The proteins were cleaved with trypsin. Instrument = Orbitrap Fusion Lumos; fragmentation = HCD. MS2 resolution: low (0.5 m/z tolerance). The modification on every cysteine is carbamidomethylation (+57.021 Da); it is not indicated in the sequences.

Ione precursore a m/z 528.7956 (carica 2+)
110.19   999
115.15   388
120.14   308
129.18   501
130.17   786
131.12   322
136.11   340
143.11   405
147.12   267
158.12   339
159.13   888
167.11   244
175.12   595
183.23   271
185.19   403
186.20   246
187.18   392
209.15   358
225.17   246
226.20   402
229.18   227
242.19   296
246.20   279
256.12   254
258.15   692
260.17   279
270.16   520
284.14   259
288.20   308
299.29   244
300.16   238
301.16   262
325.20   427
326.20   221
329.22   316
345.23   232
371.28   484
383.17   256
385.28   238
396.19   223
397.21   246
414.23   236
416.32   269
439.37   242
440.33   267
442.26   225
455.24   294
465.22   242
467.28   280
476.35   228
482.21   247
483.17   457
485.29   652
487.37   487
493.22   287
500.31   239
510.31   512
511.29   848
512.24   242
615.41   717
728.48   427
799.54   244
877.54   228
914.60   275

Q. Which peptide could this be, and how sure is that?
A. AADALQAAGLR 99%

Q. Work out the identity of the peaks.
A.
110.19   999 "unassigned"
115.15   388 "a2"
120.14   308 "unassigned"
129.18   501 "unassigned"
130.17   786 "unassigned"
131.12   322 "unassigned"
136.11   340 "unassigned"
143.11   405 "b2"
147.12   267 "unassigned"
158.12   339 "unassigned"
159.13   888 "unassigned"
167.11   244 "unassigned"
175.12   595 "y1"
183.23   271 "unassigned"
185.19   403 "unassigned"
186.20   246 "unassigned"
187.18   392 "unassigned"
209.15   358 "unassigned"
225.17   246 "unassigned"
226.20   402 "unassigned"
229.18   227 "unassigned"
242.19   296 "unassigned"
246.20   279 "unassigned"
256.12   254 "unassigned"
258.15   692 "b3"
260.17   279 "unassigned"
270.16   520 "y2-H2O"
284.14   259 "unassigned"
288.20   308 "y2"
299.29   244 "unassigned"
300.16   238 "unassigned"
301.16   262 "a4"
325.20   427 "unassigned"
326.20   221 "unassigned"
329.22   316 "b4"
345.23   232 "y3"
371.28   484 "unassigned"
383.17   256 "unassigned"
385.28   238 "unassigned"
396.19   223 "unassigned"
397.21   246 "unassigned"
414.23   236 "a5"
416.32   269 "y4"
439.37   242 "unassigned"
440.33   267 "unassigned"
442.26   225 "b5"
455.24   294 "unassigned"
465.22   242 "unassigned"
467.28   280 "unassigned"
476.35   228 "unassigned"
482.21   247 "unassigned"
483.17   457 "unassigned"
485.29   652 "unassigned"
487.37   487 "y5"
493.22   287 "y10(2+)"
500.31   239 "unassigned"
510.31   512 "unassigned"
511.29   848 "unassigned"
512.24   242 "unassigned"
615.41   717 "y6"
728.48   427 "y7"
799.54   244 "y8"
877.54   228 "unassigned"
914.60   275 "y9"

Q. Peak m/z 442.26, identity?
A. m/z 442.26 is labelled b5, which refers to the first 5 residues (AADAL), charge 1+.

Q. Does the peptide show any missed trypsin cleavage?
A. None.

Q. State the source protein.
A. Flavoprotein monooxygenase, putative (Tb09.160.4910, Q38ER6), residues 130 to 140.